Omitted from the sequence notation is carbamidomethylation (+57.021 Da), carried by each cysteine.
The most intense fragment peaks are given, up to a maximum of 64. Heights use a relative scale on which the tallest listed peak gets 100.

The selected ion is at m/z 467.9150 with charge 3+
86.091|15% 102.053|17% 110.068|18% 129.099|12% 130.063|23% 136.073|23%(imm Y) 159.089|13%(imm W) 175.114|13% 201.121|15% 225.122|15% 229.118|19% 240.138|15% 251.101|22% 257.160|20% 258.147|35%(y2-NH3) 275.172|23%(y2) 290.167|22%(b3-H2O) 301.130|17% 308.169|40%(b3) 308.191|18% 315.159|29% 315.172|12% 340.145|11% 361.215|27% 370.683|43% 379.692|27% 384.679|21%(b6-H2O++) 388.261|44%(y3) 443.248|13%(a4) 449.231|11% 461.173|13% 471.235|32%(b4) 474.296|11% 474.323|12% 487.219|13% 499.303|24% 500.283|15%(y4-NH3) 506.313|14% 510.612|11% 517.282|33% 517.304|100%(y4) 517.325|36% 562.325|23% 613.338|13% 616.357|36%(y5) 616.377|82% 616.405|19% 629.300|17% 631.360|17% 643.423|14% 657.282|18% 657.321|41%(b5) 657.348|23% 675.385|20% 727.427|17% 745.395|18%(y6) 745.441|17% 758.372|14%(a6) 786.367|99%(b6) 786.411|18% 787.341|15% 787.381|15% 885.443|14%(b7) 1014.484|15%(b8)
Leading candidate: GIHYWEVELQK (99%)
PTMs: none
Elemental formula: C66H96N16O18
Precursor error: +10.2 ppm
Matched intensity: 41%
Bonds covered: 7 of 10
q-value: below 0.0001
Source protein: E3 ubiquitin/ISG15 ligase TRIM25 (TRIM25, Q14258)

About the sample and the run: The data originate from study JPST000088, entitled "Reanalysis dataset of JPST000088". This one is from Homo sapiens. Proteins were proteolysed with trypsin. Data acquired on TripleTOF 5600.